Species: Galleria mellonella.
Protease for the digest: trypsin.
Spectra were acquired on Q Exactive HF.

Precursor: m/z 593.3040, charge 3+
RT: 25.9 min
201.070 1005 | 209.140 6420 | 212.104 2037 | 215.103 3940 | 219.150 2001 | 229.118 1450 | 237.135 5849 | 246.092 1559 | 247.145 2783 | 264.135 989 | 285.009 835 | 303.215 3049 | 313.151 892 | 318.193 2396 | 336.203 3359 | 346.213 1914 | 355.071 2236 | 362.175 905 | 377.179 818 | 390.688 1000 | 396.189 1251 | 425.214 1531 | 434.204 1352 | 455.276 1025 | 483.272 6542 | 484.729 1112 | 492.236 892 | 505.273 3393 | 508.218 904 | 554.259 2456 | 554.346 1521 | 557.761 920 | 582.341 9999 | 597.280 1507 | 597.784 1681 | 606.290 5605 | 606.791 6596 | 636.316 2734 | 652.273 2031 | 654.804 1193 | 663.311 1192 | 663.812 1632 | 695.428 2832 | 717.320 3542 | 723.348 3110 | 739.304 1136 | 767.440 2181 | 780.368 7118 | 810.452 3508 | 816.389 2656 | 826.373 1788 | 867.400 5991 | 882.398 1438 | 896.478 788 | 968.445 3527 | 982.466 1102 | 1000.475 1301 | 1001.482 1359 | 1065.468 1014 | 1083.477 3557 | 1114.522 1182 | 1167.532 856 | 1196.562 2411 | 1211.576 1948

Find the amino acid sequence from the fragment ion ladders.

The precursor, m/z 593.3040 with charge state 3+, has neutral mass 1776.890 Da.

Reading from the C-terminal end, the y series starts at water plus a proton (19.018):
y2 303.215: +284.197 = a gap that could be K + R
y4 505.273: +202.058 = a gap that could be A + M, or D + S
y5 636.316: +131.043 = M
y6 723.348: +87.032 = S
y7 780.368: +57.020 = G
y8 867.400: +87.032 = S
y9 968.445: +101.045 = T
y10 1083.477: +115.032 = D
y11 1196.562: +113.085 = L/I
MH+ - last y ion: 581.34 = an unresolved gap

The b ladder begins at 1.007 (a proton) and is read from the N-terminus:
b2 237.135: +236.128 = a gap that could be H + V
b3 336.203: +99.068 = V
b4 483.272: +147.069 = F
b5 582.341: +99.069 = V
b6 695.428: +113.087 = L/I
b7 810.452: +115.024 = D

So far the sequence reads [gap 236.128]VFVLDTSGSM[gap 202.058][gap 284.197], with masses in place of the unread parts. L stands for leucine or isoleucine, which have the same mass.

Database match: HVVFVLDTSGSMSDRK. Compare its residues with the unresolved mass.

HV weighs 236.127, for the gap of 236.128.
SD weighs 202.059, for the gap of 202.058.
RK weighs 284.196, for the gap of 284.197.
The peptide's calculated mass is 1776.883 Da.

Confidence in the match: 99%
Explained peaks: 582.341 = b5, 780.368 = y7, 483.272 = b4, 209.140 = a2, 867.400 = y8, 237.135 = b2, 1083.477 = y10, 968.445 = y9, 810.452 = b7, 505.273 = y4, 336.203 = b3, 723.348 = y6, 303.215 = y2, 695.428 = b6, 247.145 = int(VF), 636.316 = y5, 1196.562 = y11, 318.193 = b3-H2O, 219.150 = int(VF-CO), 346.213 = int(VVF), 554.346 = a5, 229.118 = int(LD), 434.204 = y8 2+, 484.729 = y9 2+, 455.276 = a4, 1065.468 = y10-H2O, 390.688 = y7 2+, 362.175 = y6 2+